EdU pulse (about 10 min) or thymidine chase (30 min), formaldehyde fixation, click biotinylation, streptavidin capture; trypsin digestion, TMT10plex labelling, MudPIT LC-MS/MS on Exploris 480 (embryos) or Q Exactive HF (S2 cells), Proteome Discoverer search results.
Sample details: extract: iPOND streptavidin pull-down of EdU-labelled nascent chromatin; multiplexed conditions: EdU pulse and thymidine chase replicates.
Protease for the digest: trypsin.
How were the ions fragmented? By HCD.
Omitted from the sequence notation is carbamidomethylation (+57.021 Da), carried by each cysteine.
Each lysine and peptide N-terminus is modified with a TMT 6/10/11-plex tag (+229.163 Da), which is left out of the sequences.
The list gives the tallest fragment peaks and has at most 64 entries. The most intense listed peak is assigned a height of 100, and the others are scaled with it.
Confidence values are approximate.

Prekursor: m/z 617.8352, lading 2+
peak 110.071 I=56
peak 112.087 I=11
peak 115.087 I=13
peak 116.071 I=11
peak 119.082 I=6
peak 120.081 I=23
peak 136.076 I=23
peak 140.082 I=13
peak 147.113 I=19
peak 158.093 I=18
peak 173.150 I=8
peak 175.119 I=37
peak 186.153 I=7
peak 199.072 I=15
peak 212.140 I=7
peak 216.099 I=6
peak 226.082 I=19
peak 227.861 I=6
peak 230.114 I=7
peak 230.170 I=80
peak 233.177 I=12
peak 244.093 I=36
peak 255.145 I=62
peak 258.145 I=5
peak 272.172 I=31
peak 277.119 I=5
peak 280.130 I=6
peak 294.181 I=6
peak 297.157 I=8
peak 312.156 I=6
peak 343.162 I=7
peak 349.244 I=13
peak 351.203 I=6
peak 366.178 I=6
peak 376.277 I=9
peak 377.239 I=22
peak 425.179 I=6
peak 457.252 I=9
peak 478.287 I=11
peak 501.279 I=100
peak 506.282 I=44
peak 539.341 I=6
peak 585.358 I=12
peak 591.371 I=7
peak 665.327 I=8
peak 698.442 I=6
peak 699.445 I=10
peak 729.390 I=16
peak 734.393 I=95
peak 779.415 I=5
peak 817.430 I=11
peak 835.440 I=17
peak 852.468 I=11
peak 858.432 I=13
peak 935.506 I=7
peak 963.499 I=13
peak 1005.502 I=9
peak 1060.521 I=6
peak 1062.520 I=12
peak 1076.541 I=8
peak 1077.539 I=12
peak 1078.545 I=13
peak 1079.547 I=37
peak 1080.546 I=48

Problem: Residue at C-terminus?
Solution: R, that is, arginine.

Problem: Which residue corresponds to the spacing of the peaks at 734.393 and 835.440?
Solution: The match is threonine (T): gap 101.047, residue mass 101.048.

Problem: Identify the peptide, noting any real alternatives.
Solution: FELDTQPR 99%

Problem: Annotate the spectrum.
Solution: immonium R-NH3 (112.087), immonium F (120.081), y1-NH3 (158.093), y1 (175.119), int. TQ (230.114), tag ion (230.170), y2-NH3 (255.145), y2 (272.172), a1 (349.244), b1 (377.239), a2 (478.287), y4 (501.279), b2 (506.282), a3 (591.371), y6 (729.390), b4 (734.393), b5-H2O (817.430), b5 (835.440), y7 (858.432), a6 (935.506), b6 (963.499)

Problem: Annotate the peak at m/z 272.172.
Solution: m/z 272.172: y2, the last 2 residues (PR), charge 1+.

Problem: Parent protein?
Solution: DNA polymerase epsilon subunit 2 (PolE2, Q9VRQ7), residues 108 to 115.

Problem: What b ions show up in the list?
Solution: b1, b2, b4, b5 and b6.